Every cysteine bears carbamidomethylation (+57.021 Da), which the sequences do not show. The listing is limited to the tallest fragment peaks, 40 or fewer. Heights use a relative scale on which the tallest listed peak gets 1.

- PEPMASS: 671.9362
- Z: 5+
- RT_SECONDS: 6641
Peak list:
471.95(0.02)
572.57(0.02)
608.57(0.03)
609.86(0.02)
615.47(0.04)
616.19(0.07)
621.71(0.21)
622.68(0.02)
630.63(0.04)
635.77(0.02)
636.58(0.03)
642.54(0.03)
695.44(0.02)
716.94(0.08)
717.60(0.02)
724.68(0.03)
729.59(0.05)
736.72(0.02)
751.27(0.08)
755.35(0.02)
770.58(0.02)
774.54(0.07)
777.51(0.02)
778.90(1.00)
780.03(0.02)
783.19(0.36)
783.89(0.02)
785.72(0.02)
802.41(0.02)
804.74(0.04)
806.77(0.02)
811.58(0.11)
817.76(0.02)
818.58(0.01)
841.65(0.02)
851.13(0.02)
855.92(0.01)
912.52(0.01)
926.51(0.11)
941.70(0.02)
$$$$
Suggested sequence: unknown

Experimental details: Source organism: Bos taurus. Sample details: material: brain cortex; health: healthy; treatment: adult (7-12 years). Proteolysis was carried out with trypsin. MS2 spectra: CID, acquired on LTQ Orbitrap. Fragment m/z values are accurate only to about 0.5.